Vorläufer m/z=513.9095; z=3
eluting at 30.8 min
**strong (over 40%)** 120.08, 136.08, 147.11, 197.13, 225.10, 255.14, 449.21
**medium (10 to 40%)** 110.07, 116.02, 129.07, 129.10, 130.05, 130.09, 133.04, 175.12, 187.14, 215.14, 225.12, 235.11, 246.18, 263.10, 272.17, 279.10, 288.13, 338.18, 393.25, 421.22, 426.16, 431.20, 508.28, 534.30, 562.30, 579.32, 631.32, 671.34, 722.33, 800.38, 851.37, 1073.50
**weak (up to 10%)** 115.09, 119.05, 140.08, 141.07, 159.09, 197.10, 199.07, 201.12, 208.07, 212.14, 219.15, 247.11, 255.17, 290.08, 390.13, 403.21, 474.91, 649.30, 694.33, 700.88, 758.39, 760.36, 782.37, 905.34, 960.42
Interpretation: ELSHLC[+57.0215]EYDFVK
Confidence: 99%
Alternative assignments: none
Modified residues: carbamidomethylation on C6; Precursor mass error: -0.6 ppm; Share of listed intensity explained: 68%; Protein: Mannan-binding lectin serine protease 2 (MASP2, O00187); Species: Homo sapiens; Observed mass: 1538.707 Da; Order not shown by the fragments: E1-L2, S3-H4
Assigned peaks:
136.08 → immonium Y
120.08 → immonium F
197.13 → y3++
449.21 → b4-H2O
147.11 → y1
225.10 → int(SH)
508.28 → y4
129.10 → y1-H2O
130.09 → y1-NH3
110.07 → immonium H
562.30 → b5-H2O
133.04 → immonium C(cam)
722.33 → b6-H2O
246.18 → y2
393.25 → y3
671.34 → y5
263.10 → int(DF)
338.18 → int(LSH)
215.14 → a2
235.11 → int(DF-CO)
851.37 → b7-H2O
426.16 → int(YDF)
279.10 → int(YD)
800.38 → y6
225.12 → b2-H2O
1073.50 → y8
782.37 → y6-H2O
649.30 → y10++
960.42 → y7
290.08 → int(C[+57.0215]E)
201.12 → int(LS)
197.10 → int(SH-CO)

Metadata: Derived from Homo sapiens. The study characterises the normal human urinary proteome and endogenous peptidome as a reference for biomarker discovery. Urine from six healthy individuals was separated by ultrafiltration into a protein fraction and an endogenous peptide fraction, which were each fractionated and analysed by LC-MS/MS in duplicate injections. Sample details: material: urine; clinical group: healthy; extract: protein fraction (ultrafiltration retentate, digested); fraction: fraction 6; method: LC-MS/MS, Q Exactive. Fragmentation: HCD.